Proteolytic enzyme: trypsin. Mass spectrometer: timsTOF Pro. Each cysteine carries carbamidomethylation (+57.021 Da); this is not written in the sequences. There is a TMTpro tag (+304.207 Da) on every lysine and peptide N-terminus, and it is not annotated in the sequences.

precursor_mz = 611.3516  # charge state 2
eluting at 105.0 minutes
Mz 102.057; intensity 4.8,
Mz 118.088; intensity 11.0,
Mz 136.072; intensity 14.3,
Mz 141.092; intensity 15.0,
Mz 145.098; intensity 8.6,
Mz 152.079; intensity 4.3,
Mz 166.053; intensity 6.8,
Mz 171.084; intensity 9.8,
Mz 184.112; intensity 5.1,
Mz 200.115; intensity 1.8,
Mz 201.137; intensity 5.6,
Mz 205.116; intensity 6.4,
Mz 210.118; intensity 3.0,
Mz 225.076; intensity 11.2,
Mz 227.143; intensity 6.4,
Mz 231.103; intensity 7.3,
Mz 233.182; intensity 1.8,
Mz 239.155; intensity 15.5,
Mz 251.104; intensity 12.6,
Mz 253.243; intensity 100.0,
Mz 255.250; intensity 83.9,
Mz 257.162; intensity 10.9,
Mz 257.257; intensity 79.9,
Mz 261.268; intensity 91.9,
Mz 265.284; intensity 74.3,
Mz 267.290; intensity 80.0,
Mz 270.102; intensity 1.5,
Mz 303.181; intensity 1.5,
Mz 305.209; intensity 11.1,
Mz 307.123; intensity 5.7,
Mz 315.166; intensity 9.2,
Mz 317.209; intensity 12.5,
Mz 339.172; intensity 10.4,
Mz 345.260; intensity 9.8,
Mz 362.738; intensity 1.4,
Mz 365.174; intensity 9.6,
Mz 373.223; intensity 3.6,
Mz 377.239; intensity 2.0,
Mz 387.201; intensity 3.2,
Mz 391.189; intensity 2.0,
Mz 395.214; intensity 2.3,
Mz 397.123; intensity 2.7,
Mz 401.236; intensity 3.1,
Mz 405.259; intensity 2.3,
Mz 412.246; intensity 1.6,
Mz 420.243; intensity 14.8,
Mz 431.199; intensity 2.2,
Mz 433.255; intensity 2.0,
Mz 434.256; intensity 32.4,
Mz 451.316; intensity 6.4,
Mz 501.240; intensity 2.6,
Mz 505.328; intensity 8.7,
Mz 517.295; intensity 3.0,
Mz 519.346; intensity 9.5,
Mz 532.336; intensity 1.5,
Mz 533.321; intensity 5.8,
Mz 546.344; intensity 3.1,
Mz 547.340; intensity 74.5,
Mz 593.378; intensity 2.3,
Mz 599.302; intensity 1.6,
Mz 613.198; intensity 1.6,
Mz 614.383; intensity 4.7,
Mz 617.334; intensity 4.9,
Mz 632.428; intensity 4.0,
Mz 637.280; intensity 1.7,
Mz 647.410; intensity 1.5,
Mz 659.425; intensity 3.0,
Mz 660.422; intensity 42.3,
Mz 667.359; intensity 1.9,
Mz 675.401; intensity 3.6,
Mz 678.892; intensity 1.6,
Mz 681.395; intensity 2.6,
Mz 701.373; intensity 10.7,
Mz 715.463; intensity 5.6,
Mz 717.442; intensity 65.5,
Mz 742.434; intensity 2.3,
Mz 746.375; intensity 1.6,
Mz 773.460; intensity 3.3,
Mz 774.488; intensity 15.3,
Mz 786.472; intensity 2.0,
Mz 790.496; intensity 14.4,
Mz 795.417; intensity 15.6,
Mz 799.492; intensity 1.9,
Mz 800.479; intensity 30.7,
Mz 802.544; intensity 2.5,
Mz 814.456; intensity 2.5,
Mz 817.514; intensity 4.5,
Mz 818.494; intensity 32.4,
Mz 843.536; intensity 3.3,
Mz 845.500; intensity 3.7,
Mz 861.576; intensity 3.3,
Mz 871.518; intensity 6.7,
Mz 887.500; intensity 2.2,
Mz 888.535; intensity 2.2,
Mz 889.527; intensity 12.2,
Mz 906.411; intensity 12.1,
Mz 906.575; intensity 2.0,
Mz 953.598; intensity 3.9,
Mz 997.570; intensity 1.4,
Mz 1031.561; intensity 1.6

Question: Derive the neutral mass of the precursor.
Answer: The calculation (m/z − 1.00728) × 2 returns 1220.689 Da.

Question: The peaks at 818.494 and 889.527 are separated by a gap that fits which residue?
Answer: The difference is 71.033, which corresponds to alanine (A), residue mass 71.037.

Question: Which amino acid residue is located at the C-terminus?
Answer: That is valine (V).

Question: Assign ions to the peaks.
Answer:
118.088  y1
205.116  y2
315.166  y3-H2O
434.256  b1
519.346  a2
547.340  b2
632.428  a3
660.422  b3
717.442  b4
790.496  a5
800.479  b5-H2O
818.494  b5
871.518  b6-H2O
889.527  b6

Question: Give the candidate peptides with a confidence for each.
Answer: {"EILGTAQSV": 0.99}

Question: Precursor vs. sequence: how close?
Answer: Since the calculated m/z is 611.3541, the error works out to -4.1 ppm.

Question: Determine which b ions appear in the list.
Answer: b1, b2, b3, b4, b5 and b6.

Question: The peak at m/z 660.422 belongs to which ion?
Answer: Assignment for m/z 660.422: b3, i.e. the first 3 residues (EIL), charge 1+.

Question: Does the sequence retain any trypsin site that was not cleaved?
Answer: Count: 0.